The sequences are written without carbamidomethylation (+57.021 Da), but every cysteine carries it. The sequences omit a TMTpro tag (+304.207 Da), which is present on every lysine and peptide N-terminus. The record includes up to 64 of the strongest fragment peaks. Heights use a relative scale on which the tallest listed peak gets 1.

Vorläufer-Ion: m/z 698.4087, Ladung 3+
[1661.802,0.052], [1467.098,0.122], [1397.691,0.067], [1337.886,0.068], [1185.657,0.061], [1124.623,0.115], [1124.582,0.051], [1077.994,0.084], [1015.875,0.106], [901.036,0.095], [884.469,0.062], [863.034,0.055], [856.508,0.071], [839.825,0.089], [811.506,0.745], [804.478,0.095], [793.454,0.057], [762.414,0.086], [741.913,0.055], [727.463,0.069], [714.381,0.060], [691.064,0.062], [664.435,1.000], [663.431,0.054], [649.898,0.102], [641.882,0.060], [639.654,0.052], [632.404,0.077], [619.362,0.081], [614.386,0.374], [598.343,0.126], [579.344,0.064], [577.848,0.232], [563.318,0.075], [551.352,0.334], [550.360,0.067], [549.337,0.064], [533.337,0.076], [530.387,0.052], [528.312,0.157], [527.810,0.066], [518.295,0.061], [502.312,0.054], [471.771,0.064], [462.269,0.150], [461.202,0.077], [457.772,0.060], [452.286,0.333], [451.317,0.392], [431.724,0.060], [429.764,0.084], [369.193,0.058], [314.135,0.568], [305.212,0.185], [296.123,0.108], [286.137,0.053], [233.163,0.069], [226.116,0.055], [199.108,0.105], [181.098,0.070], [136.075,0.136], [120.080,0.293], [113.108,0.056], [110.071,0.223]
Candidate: FVIFPTDLEIYK, probability 0.99
PTMs: only the fixed ones
Molecular formula: C90[13C]14H159N15[15N]4O25
Cleavages seen: 10 of 11
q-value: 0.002
Protein's organism: Homo sapiens
Observed mass: 2092.204 Da
Stretches of unproven order: T6-D7
Annotated peaks:
  120.080 imm F
  136.075 imm Y
  181.098 int(PT-H2O)
  199.108 int(PT)
  296.123 int(PTD-H2O)
  305.212 whole tag
  314.135 int(PTD)
  451.317 y1
  452.286 b1
  461.202 int(FPTD)
  533.337 b2-H2O
  551.352 b2
  614.386 y2
  664.435 b3
  727.463 y3
  811.506 b4
  856.508 y4
  1124.623 b7
  1185.657 y7

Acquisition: Source organism: Homo sapiens. Digest: trypsin. MS instrument: Orbitrap Astral | fragmentation: HCD.